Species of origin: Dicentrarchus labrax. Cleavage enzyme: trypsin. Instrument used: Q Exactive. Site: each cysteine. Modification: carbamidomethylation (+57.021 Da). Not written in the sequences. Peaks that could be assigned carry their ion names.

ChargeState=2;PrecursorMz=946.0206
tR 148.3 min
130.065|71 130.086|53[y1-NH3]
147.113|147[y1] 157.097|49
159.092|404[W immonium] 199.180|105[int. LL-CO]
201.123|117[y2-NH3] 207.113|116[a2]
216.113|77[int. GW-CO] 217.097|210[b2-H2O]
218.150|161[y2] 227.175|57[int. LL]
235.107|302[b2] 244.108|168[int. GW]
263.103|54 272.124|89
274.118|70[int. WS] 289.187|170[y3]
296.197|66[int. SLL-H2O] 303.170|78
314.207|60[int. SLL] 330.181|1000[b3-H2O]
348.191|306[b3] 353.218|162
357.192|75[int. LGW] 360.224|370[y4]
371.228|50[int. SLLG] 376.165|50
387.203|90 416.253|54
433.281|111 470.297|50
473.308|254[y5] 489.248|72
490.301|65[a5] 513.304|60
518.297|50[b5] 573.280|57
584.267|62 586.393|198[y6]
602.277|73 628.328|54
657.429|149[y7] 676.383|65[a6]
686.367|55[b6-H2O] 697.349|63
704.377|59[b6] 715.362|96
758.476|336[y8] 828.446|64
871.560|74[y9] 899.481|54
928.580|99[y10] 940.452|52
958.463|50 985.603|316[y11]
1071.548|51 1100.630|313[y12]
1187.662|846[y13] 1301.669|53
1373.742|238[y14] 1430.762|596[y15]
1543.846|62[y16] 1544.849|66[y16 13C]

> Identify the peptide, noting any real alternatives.
#1 FSLLGWSDGGITALIAAAK (confident, 99%)